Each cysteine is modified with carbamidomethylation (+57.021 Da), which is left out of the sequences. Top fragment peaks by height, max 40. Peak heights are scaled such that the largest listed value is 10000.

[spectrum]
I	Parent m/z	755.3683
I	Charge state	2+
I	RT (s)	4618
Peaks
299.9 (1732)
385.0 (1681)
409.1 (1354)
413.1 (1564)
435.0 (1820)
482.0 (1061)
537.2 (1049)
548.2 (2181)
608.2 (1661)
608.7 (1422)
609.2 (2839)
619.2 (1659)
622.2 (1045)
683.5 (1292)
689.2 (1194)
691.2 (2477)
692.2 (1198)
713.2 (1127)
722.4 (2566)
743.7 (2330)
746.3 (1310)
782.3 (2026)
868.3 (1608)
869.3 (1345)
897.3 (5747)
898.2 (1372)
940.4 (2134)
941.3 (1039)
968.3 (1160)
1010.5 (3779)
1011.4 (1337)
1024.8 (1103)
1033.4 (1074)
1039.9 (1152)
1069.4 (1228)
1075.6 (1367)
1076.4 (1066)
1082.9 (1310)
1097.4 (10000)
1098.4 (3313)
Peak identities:
ion	m/z
y3+ +MER	435.0
y4+ +I	548.2
y5+ +A	619.2
y6+ +Y	782.3
y7+ +D	897.3
y8+ +I	1010.5
y9+ +S	1097.4
b3+ +SPD	299.9
b4+ +I	413.1
a4+	385.0
prec-H2O++	746.3
y7+ M+1	898.2
y8+ M+1	1011.4
y9+ M+1	1098.4
Candidate sequences:
- SPDISIDYAIMER | confident
Modified residues: none | Molecular formula: C65H104N16O23S | Calculated mass: 1508.7181 Da | Precursor mass error: +2.6 ppm | Share of listed intensity explained: 51% | Precursor neutral mass: 1508.722 Da

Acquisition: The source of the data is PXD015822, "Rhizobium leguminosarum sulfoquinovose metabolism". Species: Rhizobium cf. leguminosarum. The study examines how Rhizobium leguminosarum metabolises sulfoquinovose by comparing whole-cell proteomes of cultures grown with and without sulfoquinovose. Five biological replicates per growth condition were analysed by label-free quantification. The protease here was trypsin. Spectra were recorded on LTQ Orbitrap Elite using CID fragmentation. Fragment m/z values are accurate only to about 0.5.